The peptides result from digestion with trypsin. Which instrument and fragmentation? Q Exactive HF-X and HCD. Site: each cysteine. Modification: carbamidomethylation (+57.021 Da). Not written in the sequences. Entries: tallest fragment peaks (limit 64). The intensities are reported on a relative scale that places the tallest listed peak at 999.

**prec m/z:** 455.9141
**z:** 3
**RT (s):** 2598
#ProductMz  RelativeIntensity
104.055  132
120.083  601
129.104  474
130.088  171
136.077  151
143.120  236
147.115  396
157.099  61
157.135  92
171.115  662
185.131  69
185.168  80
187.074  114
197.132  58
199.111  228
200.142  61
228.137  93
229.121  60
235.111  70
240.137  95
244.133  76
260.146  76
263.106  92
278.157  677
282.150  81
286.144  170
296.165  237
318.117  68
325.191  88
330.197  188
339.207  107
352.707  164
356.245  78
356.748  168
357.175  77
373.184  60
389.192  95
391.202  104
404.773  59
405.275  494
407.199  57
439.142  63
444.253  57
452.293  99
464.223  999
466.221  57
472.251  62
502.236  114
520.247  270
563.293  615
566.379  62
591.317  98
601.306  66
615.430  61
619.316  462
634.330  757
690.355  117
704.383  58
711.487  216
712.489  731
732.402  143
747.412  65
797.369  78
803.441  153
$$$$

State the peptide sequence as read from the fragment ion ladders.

Precursor: m/z 455.9141; charge: 3+; neutral mass: 1364.720 Da.

y series | from C-terminus | start H2O + H+ (19.018):
y1 147.115: +128.097 = K
y2 278.157: +131.042 = M
y3 407.199: +129.042 = E
y4 464.223: +57.024 = G
y5 563.293: +99.070 = V
y6 634.330: +71.037 = A
y7 747.412: +113.082 = L/I
Intact peptide (MH+) less the final y ion: 618.32 = a stretch that the mass alone does not identify

b series (read from the N-terminus; start 1.007, a proton):
b2 263.106: +262.099 = possibly D + F, or M + M (order not shown)
b3 391.202: +128.096 = K
b4 520.247: +129.045 = E
b5 619.316: +99.069 = V
b6 732.402: +113.086 = L/I
b7 803.441: +71.039 = A

Together the steps give [262.099 Da]KEVLAVGEMK, with each open stretch written as its mass. Read L as L or I.

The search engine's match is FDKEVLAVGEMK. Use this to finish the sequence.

262.099 = FD (calculated 262.095)
Peptide mass: 1364.701 Da (calculated).

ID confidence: 99%
Labelled peaks: y(1) at 147.115, y(2) at 278.157, y(3) at 407.199, y(4) at 464.223, y(5) at 563.293, y(5)++ at 282.150, y(6) at 634.330, y(7) at 747.412, b(2) at 263.106, b(3) at 391.202, b(4) at 520.247, b(5) at 619.316, b(6) at 732.402, b(7) at 803.441, y(1)-H2O at 129.104, y(1)-NH3 at 130.088, y(2)-H2O at 260.146, y(3)-H2O at 389.192, b(4)-H2O at 502.236, b(5)-H2O at 601.306, a(2) at 235.111, a(5) at 591.317, int(AV-CO) at 143.120, int(VG) at 157.099, int(LA-CO) at 157.135, int(AV) at 171.115, int(LA) at 185.131, int(GE) at 187.074, int(AVG) at 228.137, int(EV) at 229.121, int(DK) at 244.133, int(VGE) at 286.144, int(GEM) at 318.117, imm M at 104.055, imm F at 120.083